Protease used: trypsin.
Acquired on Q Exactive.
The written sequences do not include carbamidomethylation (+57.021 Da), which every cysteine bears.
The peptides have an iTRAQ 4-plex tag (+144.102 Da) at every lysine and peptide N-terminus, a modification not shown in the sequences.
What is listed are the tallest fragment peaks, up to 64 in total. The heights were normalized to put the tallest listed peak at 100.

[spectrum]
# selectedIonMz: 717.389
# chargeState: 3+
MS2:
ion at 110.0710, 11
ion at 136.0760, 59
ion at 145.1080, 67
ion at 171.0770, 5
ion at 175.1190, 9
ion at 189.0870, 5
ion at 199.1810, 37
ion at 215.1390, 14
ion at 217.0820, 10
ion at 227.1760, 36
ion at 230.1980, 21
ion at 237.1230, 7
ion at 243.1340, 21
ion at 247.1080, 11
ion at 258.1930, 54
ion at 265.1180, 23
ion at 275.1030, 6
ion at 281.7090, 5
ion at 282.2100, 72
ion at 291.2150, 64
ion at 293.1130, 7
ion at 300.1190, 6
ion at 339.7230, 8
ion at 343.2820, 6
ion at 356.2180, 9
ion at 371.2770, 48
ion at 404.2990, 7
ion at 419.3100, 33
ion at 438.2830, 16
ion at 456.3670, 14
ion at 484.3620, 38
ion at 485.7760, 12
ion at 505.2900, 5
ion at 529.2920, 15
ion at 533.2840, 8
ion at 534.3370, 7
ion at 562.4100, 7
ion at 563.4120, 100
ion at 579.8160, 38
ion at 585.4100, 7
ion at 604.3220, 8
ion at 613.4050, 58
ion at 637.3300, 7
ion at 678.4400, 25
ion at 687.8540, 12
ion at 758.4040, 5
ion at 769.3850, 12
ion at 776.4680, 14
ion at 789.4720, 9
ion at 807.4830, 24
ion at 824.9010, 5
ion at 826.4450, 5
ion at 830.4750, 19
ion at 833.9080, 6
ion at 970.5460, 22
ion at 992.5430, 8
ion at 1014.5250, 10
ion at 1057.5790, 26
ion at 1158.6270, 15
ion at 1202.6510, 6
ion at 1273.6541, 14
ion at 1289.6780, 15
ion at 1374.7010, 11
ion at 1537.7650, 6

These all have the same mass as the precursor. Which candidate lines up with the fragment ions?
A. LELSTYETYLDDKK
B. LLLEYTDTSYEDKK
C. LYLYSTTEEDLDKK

Answer B: LLLEYTDTSYEDKK.

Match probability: 0.99
Labelled peaks: Y immonium (136.0760), tag ion (145.1080), internal-TS-H2O (171.0770), internal-TS (189.0870), internal-LL-CO (199.1810), internal-LE-CO (215.1390), internal-TD (217.0820), internal-LL (227.1760), a1 (230.1980), internal-YT-CO (237.1230), internal-LE (243.1340), internal-YT-H2O (247.1080), b1 (258.1930), internal-YT (265.1180), internal-EY-H2O (275.1030), y2^2 (282.2100), y1 (291.2150), internal-EY (293.1130), y3^2 (339.7230), a2 (343.2820), internal-LLE (356.2180), b2 (371.2770), a3 (456.3670), b3 (484.3620), y5^2 (485.7760), y6^2 (529.2920), y2 (563.4120), y7^2 (579.8160), a4 (585.4100), b4 (613.4050), y8^2 (637.3300), y3 (678.4400), y9^2 (687.8540), y10^2 (769.3850), b5 (776.4680), y4-H2O (789.4720), y4 (807.4830), y11-H2O^2 (824.9010), y11^2 (833.9080), y5 (970.5460), b7 (992.5430), y6 (1057.5790), y7 (1158.6270), y8 (1273.6541), y9 (1374.7010), y10 (1537.7650)